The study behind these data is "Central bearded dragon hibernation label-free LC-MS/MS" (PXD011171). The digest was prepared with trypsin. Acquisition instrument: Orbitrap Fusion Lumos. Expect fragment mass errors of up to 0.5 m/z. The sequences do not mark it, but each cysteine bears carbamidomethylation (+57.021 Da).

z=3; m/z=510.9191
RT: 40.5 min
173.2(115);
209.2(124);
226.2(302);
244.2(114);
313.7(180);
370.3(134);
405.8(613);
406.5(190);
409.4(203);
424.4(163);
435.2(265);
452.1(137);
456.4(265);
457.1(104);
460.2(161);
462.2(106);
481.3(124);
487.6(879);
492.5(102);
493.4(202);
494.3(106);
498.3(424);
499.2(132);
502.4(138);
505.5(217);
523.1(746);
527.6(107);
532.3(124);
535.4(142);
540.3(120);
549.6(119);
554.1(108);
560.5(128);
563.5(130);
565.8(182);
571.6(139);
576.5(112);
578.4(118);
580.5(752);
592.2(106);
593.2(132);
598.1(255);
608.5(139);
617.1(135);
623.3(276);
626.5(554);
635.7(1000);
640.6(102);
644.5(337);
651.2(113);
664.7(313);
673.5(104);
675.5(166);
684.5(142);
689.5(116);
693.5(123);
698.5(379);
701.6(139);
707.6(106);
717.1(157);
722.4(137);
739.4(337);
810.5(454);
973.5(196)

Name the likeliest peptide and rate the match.
ENQDAYAIKSYTK - 0.99

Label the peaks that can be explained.
b2-H2O at 226.2, b2 or b4^2+ at 244.2, y5^2+ at 313.7, y6^2+ at 370.3, y7^2+ at 405.8, y4-NH3 at 481.3, y8^2+ at 487.6, y4 at 498.3, y4 iso1 at 499.2, y9^2+ at 523.1, y10^2+ at 580.5, y5 at 626.5, y11^2+ at 644.5, y12^2+ at 701.6, y6 at 739.4, y7 at 810.5, y8 at 973.5

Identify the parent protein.
acetyl-CoA C-acetyltransferase (ACAT1, A0A6J0UHU2), residues 198 to 210.

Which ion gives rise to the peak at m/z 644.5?
The peak at m/z 644.5 is the ion y11^2+, which here means the last 11 residues (QDAYAIKSYTK), charge 2+.

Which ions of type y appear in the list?
y4, y5, y6, y7, y8, y9, y10, y11 and y12.

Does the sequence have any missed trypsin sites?
1, after K9.